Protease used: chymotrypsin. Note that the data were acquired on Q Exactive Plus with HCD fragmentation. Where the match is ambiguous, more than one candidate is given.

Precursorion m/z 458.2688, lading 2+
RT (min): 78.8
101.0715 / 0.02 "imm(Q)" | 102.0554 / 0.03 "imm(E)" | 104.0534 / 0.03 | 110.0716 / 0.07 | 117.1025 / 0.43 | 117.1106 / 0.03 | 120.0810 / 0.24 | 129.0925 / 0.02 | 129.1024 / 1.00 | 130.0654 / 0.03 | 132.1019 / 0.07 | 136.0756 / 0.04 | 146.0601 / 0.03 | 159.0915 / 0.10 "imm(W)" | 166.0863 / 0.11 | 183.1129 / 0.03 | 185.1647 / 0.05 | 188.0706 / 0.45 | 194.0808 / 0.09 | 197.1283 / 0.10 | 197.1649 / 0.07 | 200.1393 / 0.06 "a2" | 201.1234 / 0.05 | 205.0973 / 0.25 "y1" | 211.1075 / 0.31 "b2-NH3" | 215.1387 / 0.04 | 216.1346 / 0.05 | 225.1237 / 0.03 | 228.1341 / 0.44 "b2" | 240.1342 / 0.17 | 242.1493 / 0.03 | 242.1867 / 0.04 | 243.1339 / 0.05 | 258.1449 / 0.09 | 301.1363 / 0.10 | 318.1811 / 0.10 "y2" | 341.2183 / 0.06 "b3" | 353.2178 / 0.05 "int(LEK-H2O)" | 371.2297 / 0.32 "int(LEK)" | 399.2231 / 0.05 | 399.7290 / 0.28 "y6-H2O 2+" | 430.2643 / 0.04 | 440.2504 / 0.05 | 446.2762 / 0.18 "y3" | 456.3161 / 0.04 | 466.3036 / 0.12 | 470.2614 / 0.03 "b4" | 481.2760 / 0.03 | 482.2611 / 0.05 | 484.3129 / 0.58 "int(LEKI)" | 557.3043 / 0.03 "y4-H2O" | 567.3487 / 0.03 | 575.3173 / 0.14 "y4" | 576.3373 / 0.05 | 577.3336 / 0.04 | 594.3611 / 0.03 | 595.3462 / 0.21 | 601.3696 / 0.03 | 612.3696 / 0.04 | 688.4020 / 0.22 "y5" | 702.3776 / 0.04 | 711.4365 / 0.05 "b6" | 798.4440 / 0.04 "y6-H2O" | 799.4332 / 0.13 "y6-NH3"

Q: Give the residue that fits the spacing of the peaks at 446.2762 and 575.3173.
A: The separation is 129.0411, consistent with glutamate (E) at residue mass 129.0426.

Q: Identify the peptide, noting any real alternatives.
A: VQLEKIW
Match confidence: confident, 99%

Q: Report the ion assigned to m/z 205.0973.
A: m/z 205.0973 represents y1, namely the last residue (W), charge 1+.

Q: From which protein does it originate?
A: Carnitine O-acetyltransferase (CRAT, P43155), residues 231 to 237.

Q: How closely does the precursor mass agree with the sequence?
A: The calculated m/z is 458.2686, so the error is +0.5 ppm.

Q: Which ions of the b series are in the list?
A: b2, b3, b4 and b6.